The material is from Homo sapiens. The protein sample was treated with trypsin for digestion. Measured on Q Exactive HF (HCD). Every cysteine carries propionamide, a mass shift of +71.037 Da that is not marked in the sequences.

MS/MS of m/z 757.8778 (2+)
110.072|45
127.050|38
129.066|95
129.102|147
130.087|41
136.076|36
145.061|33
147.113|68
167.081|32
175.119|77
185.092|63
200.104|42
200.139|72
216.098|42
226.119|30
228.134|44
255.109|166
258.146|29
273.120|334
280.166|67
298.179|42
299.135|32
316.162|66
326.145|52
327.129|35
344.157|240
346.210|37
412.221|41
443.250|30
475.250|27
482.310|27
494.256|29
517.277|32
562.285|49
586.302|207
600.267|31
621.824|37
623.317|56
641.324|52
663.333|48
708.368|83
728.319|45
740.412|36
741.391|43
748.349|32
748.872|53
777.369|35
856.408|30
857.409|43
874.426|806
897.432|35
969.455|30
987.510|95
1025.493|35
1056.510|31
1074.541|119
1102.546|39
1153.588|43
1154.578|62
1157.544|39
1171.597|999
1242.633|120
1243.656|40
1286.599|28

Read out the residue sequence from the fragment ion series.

Given a precursor m/z of 757.8778 and a charge of 2+, the neutral mass equals 1513.741 Da.

Stepping through the y ions from the C-terminus, beginning from water plus a proton (19.018):
y1 147.113: +128.095 = K
y3 346.210: +199.097 = a mass that would fit A + Q
y4 475.250: +129.040 = E
y5 562.285: +87.035 = S
y6 663.333: +101.048 = T
y7 777.369: +114.036 = N
y8 874.426: +97.057 = P
y9 987.510: +113.084 = L/I
y10 1074.541: +87.031 = S
y11 1171.597: +97.056 = P
y12 1242.633: +71.036 = A
Gap from the last y ion to MH+: 272.12 = unidentified residues

The b series goes from the N-terminus, and its starting value is a proton (1.007):
b2 145.061: +144.054 = a mass that would fit G + S
b3 273.120: +128.059 = Q
b4 344.157: +71.037 = A
b? 641.324: +297.167 = unidentified residues

Together the steps give [144.054 Da]QAPSLPNTSE[199.097 Da]K, with each open stretch written as its mass. Any L could be I.

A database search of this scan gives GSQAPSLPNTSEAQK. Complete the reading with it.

Gap 144.054 -> GS (144.053)
Gap 199.097 -> AQ (199.096)
Its calculated mass is 1513.737 Da, and the precursor gives 1513.741.

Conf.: secure, 99%
Peak annotations: y11 at 1171.597, y8 at 874.426, b3 at 273.120, b4 at 344.157, y11++ at 586.302, b3-H2O at 255.109, y1-H2O at 129.102, y12 at 1242.633, y10 at 1074.541, y9 at 987.510, y1 at 147.113, int PSL-H2O at 280.166, a4 at 316.162, int PS at 185.092, y11-NH3 at 1154.578, b7-H2O at 623.317, p-H2O++ at 748.872, b7 at 641.324, b4-H2O at 326.145, y5 at 562.285, y6 at 663.333, y11-H2O at 1153.588, y8-NH3 at 857.409, int PSL at 298.179, int QA at 200.104, int SQ at 216.098, y1-NH3 at 130.087, int SLPN at 412.221, b2-H2O at 127.050, y12++ at 621.824, y3 at 346.210, y7 at 777.369, b4-NH3 at 327.129, b2 at 145.061, int PS-H2O at 167.081, int PNTSEA at 600.267, y8-H2O at 856.408, y2-NH3 at 258.146, y9++ at 494.256, y4 at 475.250